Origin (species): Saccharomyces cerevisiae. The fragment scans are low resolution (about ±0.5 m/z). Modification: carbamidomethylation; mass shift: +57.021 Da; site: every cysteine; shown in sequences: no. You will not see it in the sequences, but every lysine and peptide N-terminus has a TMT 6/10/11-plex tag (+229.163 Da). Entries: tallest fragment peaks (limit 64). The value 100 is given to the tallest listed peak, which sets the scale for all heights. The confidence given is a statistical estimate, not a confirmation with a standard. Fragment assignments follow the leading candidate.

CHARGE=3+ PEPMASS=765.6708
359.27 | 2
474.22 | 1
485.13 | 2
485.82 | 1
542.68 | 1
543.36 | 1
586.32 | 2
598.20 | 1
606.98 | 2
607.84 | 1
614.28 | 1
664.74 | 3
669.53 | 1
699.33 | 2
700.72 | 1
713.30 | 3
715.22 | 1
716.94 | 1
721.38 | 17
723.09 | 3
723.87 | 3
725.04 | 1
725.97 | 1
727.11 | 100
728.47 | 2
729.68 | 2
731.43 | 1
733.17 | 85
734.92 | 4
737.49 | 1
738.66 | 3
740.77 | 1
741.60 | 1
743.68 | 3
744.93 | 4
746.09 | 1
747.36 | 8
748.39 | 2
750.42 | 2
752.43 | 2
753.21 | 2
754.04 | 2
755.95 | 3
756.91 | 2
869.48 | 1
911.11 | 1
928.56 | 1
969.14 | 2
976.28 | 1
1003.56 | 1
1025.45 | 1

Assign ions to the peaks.
y11^2 = 664.74; b5 = 713.30; precursor-H3PO4^3 = 733.17

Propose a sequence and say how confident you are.
ELAAVSS(ph)DEDNEDHDIAR (85%) or ELAAVS(ph)SDEDNEDHDIAR (10%)

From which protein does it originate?
U3 small nucleolar RNA-associated protein 14 (UTP14, Q04500), residues 418 to 435.

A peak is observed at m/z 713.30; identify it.
The peak at m/z 713.30 belongs to b5, i.e. the first 5 residues (ELAAV), charge 1+.

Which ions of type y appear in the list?
y11.